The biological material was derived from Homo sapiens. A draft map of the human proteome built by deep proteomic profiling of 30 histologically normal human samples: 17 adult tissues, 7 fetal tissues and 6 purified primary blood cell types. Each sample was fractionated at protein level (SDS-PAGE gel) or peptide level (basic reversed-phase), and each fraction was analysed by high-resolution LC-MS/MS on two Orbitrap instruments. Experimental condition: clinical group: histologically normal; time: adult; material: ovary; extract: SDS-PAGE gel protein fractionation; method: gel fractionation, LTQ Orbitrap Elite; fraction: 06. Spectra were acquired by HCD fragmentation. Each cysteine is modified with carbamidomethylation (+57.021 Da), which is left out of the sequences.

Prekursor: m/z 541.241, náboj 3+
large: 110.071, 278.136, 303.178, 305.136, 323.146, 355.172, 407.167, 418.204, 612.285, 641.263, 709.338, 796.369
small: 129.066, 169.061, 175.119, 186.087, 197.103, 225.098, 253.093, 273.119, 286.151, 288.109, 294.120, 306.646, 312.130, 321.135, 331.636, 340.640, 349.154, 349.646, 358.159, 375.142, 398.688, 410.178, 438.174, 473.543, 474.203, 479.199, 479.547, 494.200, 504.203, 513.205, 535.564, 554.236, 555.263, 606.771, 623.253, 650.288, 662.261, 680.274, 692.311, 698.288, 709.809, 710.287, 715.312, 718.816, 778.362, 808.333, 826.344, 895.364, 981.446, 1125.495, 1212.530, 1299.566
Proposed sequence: GQHSSGSGQSPGHGQ[Deamidated]RG
Est. probability: 0.99
Modifications: deamidation on Q15
Explained intensity: 73%
Backbone bonds with an ion: 12 of 16
Protein match: Hornerin (HRNR, Q86YZ3)
Protein positions: 414-430
Organism: Homo sapiens
Precursor neutral mass: 1620.701 Da
Peaks accounted for:
  110.07 imm H
  169.06 b2-NH3
  186.09 b2
  197.10 HS-CO internal
  225.10 HS internal
  273.12 SGQ internal
  278.14 y5^2+
  286.15 Q[Deamidated]R internal
  305.14 b3-H2O
  306.65 y6^2+
  312.13 b7-H2O^2+
  321.14 b7^2+
  323.15 b3
  340.64 b8-H2O^2+
  349.65 b8^2+
  355.17 y7^2+
  398.69 y8^2+
  410.18 b4
  418.20 y4
  479.20 b5-H2O
  479.55 y15^3+
  535.56 parent-NH3^3+
  554.24 b6
  555.26 y5
  606.77 y13^2+
  612.29 y6
  623.25 b7-H2O
  641.26 b7
  650.29 y14^2+
  680.27 b8-H2O
  692.31 y7-NH3
  698.29 b8
  709.34 y7
  709.81 y15-H2O^2+
  718.82 y15^2+
  778.36 y8-H2O
  796.37 y8
  808.33 b9-H2O
  826.34 b9
  895.36 b10-H2O
  981.45 y10
  1125.50 y12
  1212.53 y13
  1299.57 y14